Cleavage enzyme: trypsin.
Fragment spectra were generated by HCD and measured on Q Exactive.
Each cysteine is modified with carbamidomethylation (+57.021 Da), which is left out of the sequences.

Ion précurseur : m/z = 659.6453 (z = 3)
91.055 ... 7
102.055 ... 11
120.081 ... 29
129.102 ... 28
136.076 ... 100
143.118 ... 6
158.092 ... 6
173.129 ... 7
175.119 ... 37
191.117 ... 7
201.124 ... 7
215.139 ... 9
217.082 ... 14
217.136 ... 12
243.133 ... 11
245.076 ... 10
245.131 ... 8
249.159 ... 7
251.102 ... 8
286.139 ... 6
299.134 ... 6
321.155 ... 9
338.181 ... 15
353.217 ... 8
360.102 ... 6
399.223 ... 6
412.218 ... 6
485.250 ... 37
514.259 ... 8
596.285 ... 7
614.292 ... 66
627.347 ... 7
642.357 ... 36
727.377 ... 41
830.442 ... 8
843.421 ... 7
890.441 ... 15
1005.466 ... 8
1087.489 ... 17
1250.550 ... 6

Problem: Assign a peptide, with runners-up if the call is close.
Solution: KSPSNLTDEDYLEFYR
Estimated confidence: very high, 99%

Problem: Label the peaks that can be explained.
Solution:
  102.06 imm E
  120.08 imm F
  136.08 imm Y
  158.09 y1-NH3
  175.12 y1
  215.14 int. LT
  217.08 int. TD
  243.13 int. LE
  245.08 int. DE
  299.13 y4-NH3++
  321.16 y2-NH3
  338.18 y2
  360.10 int. DED
  412.22 int. PSNL
  485.25 y3
  514.26 b5
  596.29 y4-H2O
  614.29 y4
  627.35 b6
  727.38 y5
  843.42 b8
  890.44 y6
  1005.47 y7
  1087.49 b10
  1250.55 b11

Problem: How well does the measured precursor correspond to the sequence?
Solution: The theoretical value, m/z 659.6461, yields a relative error of -1.1 ppm.

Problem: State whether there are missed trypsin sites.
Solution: The number of missed sites is 1: after K1.

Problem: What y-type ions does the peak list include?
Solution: y1, y2, y3, y4, y5, y6 and y7.

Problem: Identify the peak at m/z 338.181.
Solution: The m/z 338.181 peak is y2, meaning the last 2 residues (YR), charge 1+.